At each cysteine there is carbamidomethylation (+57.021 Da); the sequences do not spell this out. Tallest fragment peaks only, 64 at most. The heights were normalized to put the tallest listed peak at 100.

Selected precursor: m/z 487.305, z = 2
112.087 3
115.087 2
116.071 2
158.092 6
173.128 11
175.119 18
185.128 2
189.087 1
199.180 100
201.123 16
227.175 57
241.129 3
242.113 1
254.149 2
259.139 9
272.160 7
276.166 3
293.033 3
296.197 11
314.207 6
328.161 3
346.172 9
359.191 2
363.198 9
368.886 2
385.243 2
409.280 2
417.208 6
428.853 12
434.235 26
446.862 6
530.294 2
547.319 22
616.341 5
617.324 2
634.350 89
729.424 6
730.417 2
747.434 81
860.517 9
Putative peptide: LLISLASTR
Chance of being right: 0.99
Modifications: none | Chemical formula: C43H80N12O13 | Monoisotopic mass: 972.5968 Da | Share of listed intensity explained: 93% | Observed mass: 972.595 Da
Ion assignments: imm R-NH3 (112.087) | y1-NH3 (158.092) | int(IS-CO) (173.128) | y1 (175.119) | int(LA) (185.128) | int(ST) (189.087) | a2 (199.180) | int(IS) (201.123) | b2 (227.175) | int(SLA-H2O) (254.149) | y2-NH3 (259.139) | int(SLA) (272.160) | y2 (276.166) | int(LIS-H2O) (296.197) | int(LIS) (314.207) | y3-NH3 (346.172) | int(SLAS) (359.191) | y3 (363.198) | int(ISLA) (385.243) | b4-H2O (409.280) | y4-NH3 (417.208) | y4 (434.235) | y5-NH3 (530.294) | y5 (547.319) | y6-H2O (616.341) | y6-NH3 (617.324) | y6 (634.350) | y7-H2O (729.424) | y7 (747.434) | y8 (860.517)

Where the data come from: Sample from Rattus norvegicus. Conditions of this sample: method: nanoLC-MS/MS, data-dependent acquisition, label-free. The digestion used trypsin.